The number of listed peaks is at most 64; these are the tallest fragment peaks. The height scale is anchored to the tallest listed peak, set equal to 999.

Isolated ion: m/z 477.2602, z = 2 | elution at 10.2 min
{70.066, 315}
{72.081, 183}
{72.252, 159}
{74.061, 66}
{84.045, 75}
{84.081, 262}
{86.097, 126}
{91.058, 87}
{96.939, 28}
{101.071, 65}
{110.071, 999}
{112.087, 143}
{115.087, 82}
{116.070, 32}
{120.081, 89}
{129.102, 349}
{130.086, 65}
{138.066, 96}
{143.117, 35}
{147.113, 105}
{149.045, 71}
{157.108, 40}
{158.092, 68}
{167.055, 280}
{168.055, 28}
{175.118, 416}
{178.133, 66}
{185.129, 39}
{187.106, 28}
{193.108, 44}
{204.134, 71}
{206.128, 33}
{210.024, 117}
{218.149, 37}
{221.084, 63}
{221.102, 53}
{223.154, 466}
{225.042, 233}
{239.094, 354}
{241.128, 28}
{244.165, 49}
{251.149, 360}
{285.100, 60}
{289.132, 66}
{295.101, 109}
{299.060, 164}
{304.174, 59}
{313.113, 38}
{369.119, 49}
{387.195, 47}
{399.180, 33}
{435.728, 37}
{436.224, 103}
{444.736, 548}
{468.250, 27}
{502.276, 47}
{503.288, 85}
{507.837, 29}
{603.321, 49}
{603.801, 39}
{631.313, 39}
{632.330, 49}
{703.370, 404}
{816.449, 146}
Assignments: 175.118 y1, 503.288 y5, 632.330 y6, 703.370 y7, 816.449 y8, 251.149 b2, 157.108 y1-H2O, 158.092 y1-NH3, 304.174 b3-H2O, 223.154 a2, 468.250 p-H2O++, 72.081 imm. V, 84.045 imm. E-H2O, 86.097 imm. L/I, 110.071 imm. H, 112.087 imm. R-NH3
Sequences that fit:
* HLAESVAAR: confident, 99%
Modifications: none | Molecular formula: C40H68N14O13 | Calculated monoisotopic mass: 952.5090 Da | Precursor error: -3.3 ppm | Matched intensity: 43% | Backbone bonds with an ion: 5 of 8 | Source protein: DUF507 domain-containing protein (NITMOv2_1454, A0A0K2GA85) | Organism: Nitrospira moscoviensis

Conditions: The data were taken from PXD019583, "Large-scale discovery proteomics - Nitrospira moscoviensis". Sample: Nitrospira moscoviensis. Sample conditions: run type: fraction series; strain: M-1; genome: NZ_CP011801.1; material: cells; medium: NOB mineral salts medium with nitrite; setting: membrane bioreactor, steady state; extract: soluble protein fraction, high pH reversed-phase fractionated; fraction: high pH fraction 3. Enzymatic digestion was performed using trypsin. The mass spectrometer used for acquisition was Q Exactive.